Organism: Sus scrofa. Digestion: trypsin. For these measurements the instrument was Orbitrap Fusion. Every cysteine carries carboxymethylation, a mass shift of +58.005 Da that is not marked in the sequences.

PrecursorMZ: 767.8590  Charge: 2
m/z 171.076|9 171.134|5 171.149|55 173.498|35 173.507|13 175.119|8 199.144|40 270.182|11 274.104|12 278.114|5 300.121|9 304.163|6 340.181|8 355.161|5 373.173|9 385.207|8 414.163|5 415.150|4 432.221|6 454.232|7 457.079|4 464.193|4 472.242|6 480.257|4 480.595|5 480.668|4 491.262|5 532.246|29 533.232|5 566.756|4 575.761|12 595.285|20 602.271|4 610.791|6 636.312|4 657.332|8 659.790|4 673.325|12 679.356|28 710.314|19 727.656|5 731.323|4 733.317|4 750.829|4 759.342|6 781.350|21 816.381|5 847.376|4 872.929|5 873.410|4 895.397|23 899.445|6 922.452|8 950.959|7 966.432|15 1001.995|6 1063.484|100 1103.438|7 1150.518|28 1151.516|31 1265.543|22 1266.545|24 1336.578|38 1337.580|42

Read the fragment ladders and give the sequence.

The neutral mass of the precursor (m/z 767.8590, 2+) is 1533.703 Da.

y ladder from the C-terminus, baseline water + proton = 19.018:
y1 175.119: +156.101 = R
y2 304.163: +129.044 = E
y3 432.221: +128.058 = Q
y4 595.285: +163.064 = Y
y5 710.314: +115.029 = D
y6 781.350: +71.036 = A
y7 895.397: +114.047 = N
y8 966.432: +71.035 = A
y9 1063.484: +97.052 = P
y10 1150.518: +87.034 = S
y11 1265.543: +115.025 = perhaps D
y12 1336.578: +71.035 = A
Beyond the last y ion, up to the whole peptide (MH+): 198.13 = perhaps V + V

b series, read from the N-terminus, beginning at a proton (1.007):
b2 199.144: +198.137 = perhaps V + V
b3 270.182: +71.038 = A
b4 385.207: +115.025 = perhaps D
b5 472.242: +87.035 = S

These singly charged ions give only part of the sequence: [198.137]A[115.025]SPANADYQER.

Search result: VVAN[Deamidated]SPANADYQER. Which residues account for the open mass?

198.137 Da is VV, whose residues add up to 198.137.
115.025 Da is N[Deamidated], whose residues add up to 115.027.
Its calculated mass is 1533.706 Da, and the precursor gives 1533.703.

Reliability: near certain
Labelled peaks:
171.149	a2
175.119	y1
199.144	b2
270.182	b3
274.104	internal-AN[Deamidated]S
300.121	internal-N[Deamidated]SP
304.163	y2
373.173	internal-VAN[Deamidated]S
385.207	b4
432.221	y3
454.232	b5-H2O
472.242	b5
532.246	y9++
566.756	y10-H2O++
575.761	y10++
595.285	y4
659.790	y12-H2O++
710.314	y5
759.342	p-NH3++
781.350	y6
895.397	y7
966.432	y8
1063.484	y9
1150.518	y10
1151.516	y10 13C
1265.543	y11
1266.545	y11 13C
1336.578	y12
1337.580	y12 13C